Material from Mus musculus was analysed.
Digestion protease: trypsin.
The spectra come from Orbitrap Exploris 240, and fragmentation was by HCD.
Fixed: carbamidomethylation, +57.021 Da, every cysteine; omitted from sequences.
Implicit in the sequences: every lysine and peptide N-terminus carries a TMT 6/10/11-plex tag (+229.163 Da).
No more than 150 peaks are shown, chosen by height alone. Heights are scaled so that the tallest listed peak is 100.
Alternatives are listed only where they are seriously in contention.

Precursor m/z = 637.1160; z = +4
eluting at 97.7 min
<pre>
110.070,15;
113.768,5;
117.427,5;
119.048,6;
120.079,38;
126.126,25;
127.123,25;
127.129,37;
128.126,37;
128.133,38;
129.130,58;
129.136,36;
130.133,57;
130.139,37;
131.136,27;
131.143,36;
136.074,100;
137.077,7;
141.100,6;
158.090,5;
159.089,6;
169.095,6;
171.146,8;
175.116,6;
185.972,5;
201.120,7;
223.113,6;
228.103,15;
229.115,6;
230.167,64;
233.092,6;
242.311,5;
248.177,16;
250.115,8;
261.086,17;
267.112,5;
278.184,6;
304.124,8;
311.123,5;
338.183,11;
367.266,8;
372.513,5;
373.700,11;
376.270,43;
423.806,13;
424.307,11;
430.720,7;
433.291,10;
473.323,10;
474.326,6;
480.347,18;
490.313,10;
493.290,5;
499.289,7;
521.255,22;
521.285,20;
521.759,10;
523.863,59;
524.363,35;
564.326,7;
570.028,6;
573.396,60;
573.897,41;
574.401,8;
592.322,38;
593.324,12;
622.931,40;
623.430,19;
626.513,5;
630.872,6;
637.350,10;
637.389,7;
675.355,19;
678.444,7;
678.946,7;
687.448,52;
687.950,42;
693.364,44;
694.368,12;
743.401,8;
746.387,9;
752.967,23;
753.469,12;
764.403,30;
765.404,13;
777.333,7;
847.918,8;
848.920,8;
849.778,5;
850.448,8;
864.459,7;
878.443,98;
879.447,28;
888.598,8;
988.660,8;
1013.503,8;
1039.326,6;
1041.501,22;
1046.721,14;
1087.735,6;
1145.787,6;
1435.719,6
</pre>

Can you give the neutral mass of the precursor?
From (m/z − 1.00728) × 4 we get 2544.435 Da.

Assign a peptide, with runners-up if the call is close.
1) YGAATANYMEVVSLLKK, firm, 99%

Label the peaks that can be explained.
* 136.07 = Y immonium
* 878.44 = b7
* 230.17 = intact tag
* 573.40 = y6^2
* 523.86 = y5^2
* 129.13 = tag reporter
* 130.13 = tag reporter
* 687.45 = y8^2
* 693.36 = b5
* 376.27 = y1
* 687.95 = y8^2 13C
* 573.90 = y6^2 13C
* 622.93 = y7^2
* 128.13 = tag reporter
* 592.32 = b4
* 128.13 = tag reporter
* 130.14 = tag reporter
* 127.13 = tag reporter
* 131.14 = tag reporter
* 129.14 = tag reporter
* 524.36 = y5^2 13C
* 764.40 = b6
* 879.45 = b7 13C
* 131.14 = tag reporter
* 127.12 = tag reporter
* 126.13 = tag reporter
* 752.97 = y9^2
* 1041.50 = b8
* 521.29 = b3
* 675.36 = b5-H2O
* 623.43 = y7^2 13C
* 480.35 = y4^2
* 261.09 = int. ME
* 1046.72 = y5
* 423.81 = y3^2
* 765.40 = b6 13C
* 593.32 = b4 13C
* 753.47 = y9^2 13C
* 694.37 = b5 13C
* 424.31 = y3^2 13C
* 746.39 = b6-H2O
* 367.27 = y2^2
* 850.45 = a7
* 574.40 = y6^2 13C2
* 678.95 = y8-H2O^2 13C
* 137.08 = Y immonium 13C
* 678.44 = y8-H2O^2
* 201.12 = int. SL
* 564.33 = a4
* 233.09 = int. ME-CO
* 229.12 = int. EV
* 1145.79 = y6
* 493.29 = a3